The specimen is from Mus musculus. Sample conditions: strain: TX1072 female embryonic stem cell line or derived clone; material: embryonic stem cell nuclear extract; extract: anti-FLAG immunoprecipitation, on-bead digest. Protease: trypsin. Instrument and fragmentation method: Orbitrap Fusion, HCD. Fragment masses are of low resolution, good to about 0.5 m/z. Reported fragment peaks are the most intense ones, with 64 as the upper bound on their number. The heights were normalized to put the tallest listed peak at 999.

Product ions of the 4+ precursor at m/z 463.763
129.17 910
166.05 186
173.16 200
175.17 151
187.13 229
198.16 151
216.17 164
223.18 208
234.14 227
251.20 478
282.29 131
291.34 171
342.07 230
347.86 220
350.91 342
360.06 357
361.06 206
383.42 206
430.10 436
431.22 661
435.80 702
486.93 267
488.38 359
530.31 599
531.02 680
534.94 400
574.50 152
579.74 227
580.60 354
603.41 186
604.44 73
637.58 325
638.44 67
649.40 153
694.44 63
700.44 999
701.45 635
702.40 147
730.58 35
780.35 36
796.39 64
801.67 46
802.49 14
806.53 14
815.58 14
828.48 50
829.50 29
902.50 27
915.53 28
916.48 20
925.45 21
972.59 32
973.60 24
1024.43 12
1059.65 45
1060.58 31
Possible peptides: {"LHSLKDVSGSKPDLSLR": "99%"}
Calculated monoisotopic mass: 1851.0214 Da; Share of listed intensity explained: 41%; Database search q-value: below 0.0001; Source protein: Glutaminyl-peptide cyclotransferase (Qpct, Q9CYK2); Observed mass: 1851.023 Da; Order not shown by the fragments: L1-H2, S3-K5, L14-L16
Ions assigned:
175.17 → y1
223.18 → a2
251.20 → b2
347.86 → b6++
350.91 → y6++
486.93 → y9++
488.38 → y4
530.31 → y10++
534.94 → y15+++
579.74 → y11++
603.41 → y5
604.44 → y5 13C
637.58 → y12++
694.44 → b6
700.44 → y6
730.58 → b14-H2O++
801.67 → y15++
828.48 → y7
829.50 → y7 13C
915.53 → y8
916.48 → y8 13C
972.59 → y9
973.60 → y9 13C
1024.43 → b10
1059.65 → y10
1060.58 → y10 13C